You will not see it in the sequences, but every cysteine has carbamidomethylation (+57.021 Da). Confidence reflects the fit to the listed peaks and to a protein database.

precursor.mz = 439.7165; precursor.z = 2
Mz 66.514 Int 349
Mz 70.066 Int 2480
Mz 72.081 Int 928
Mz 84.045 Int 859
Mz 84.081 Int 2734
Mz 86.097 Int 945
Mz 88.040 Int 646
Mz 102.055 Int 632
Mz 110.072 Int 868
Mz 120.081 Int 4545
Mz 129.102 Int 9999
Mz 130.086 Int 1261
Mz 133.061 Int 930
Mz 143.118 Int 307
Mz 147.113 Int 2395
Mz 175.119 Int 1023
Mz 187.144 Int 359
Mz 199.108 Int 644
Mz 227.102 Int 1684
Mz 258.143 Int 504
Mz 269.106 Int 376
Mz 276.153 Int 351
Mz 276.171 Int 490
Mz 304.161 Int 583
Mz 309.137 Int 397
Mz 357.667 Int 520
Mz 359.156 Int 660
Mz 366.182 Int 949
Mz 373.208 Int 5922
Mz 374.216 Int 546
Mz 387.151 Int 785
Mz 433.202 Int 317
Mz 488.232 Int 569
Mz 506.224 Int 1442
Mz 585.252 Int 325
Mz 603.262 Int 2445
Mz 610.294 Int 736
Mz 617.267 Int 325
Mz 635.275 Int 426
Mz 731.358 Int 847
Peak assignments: 147.113 y1 +K, 276.153 y2 +E, 373.208 y3 +P, 488.232 y4 +D, 603.262 y5 +D, 731.358 y6 +K, 366.182 y6(2+), 276.171 b2 +FK, 506.224 b4 +DD, 129.102 y1-18, 130.086 y1-17, 258.143 y2-18, 585.252 y5-18, 357.667 y6-17(2+), 199.108 internal PE-28, 227.102 internal PE, 359.156 internal KDD, 70.066 imm. P, 84.045 imm. E-18, 84.081 imm. K-17, 88.040 imm. D, 102.055 imm. E, 120.081 imm. F
Match: FKDDPEK, probability 0.99
PTMs: none | Chemical formula: C39H59N9O14 | Theoretical neutral mass: 877.4181 Da | Error: +0.3 ppm | Backbone bonds with an ion: 6 of 6 | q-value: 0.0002

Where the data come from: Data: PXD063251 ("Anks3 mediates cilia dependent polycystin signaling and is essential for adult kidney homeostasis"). This one is from Mus musculus. Experimental condition: strain: Pkd1 flox/flox; Pax8rtTA; TetOCre; material: primary kidney cell culture; extract: anti-Anks3 immunoprecipitate, 75 kDa gel band. Enzyme: trypsin. Source instrument: Q Exactive Plus.